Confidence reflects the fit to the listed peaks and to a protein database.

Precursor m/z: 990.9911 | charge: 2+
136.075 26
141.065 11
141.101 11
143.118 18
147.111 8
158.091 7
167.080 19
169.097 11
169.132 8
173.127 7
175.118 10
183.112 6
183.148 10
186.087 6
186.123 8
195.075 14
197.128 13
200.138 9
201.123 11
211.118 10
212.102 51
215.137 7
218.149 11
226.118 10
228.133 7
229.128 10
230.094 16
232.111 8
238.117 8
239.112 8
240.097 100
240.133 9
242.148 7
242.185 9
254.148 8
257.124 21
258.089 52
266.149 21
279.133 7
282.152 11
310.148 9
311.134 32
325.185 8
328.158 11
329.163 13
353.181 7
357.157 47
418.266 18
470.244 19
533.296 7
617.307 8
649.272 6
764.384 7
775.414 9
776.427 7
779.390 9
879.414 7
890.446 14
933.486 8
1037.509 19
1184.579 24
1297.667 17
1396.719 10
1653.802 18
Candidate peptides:
- [Carbamidomethyl]-QAAPC[Carbamidomethyl]VLFFDELDSIAK: 0.75
Observed mass: 1979.968 Da
Peak identities:
147.11 → y1 +K
218.15 → y2 +A
418.27 → y4 +SI
533.30 → y5 +D
775.41 → y7 +EL
890.45 → y8 +D
1037.51 → y9 +F
1184.58 → y10 +F
1297.67 → y11 +L
1396.72 → y12 +V
1653.80 → y14 +PC[Carbamidomethyl]
186.09 → b1 +[Carbamidomethyl]-Q
257.12 → b2 +A
328.16 → b3 +A
200.14 → y2-H2O
201.12 → y2-NH3
239.11 → b2-H2O
240.10 → b2-NH3
310.15 → b3-H2O
311.13 → b3-NH3
779.39 → b7-H2O
158.09 → a1
229.13 → a2
141.10 → internal AP-CO
169.10 → internal AP
230.09 → internal PC[Carbamidomethyl]-CO
240.13 → internal AAP
258.09 → internal PC[Carbamidomethyl]
357.16 → internal PC[Carbamidomethyl]V
470.24 → internal PC[Carbamidomethyl]VL
617.31 → internal PC[Carbamidomethyl]VLF

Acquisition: Conditions of this sample: genotype: wild type. Protease: trypsin. These are HCD spectra.